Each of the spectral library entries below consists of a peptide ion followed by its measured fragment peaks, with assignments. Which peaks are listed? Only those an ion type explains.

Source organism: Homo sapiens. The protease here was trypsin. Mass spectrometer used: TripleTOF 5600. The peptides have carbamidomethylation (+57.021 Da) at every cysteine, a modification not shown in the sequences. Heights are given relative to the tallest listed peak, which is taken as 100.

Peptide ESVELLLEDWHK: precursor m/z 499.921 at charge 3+
  mz 86.094 | intensity 52.2 | annotation L/I immonium
  mz 159.091 | intensity 12.9 | annotation W immonium
  mz 199.071 | intensity 25.6 | annotation b2-H2O
  mz 284.173 | intensity 35.4 | annotation y2
  mz 342.203 | intensity 16.9 | annotation VEL internal
  mz 414.201 | intensity 19.2 | annotation y6^2
  mz 427.186 | intensity 25.6 | annotation b4-H2O
  mz 427.893 | intensity 13.7 | annotation y10^3
  mz 470.244 | intensity 58.0 | annotation y3
  mz 527.289 | intensity 38.5 | annotation y8^2
  mz 568.208 | intensity 25.6 | annotation EDWH internal
  mz 582.813 | intensity 29.2 | annotation y9-H2O^2
  mz 583.300 | intensity 19.2 | annotation y9-NH3^2
  mz 585.289 | intensity 19.2 | annotation y4
  mz 591.806 | intensity 100.0 | annotation y9^2
  mz 641.355 | intensity 22.4 | annotation y10^2
  mz 653.334 | intensity 23.3 | annotation b6-H2O
  mz 696.312 | intensity 32.1 | annotation y5-H2O
  mz 714.315 | intensity 66.0 | annotation y5
  mz 809.386 | intensity 16.0 | annotation y6-H2O
  mz 827.393 | intensity 75.0 | annotation y6
  mz 1053.568 | intensity 25.8 | annotation y8
How sure: very strong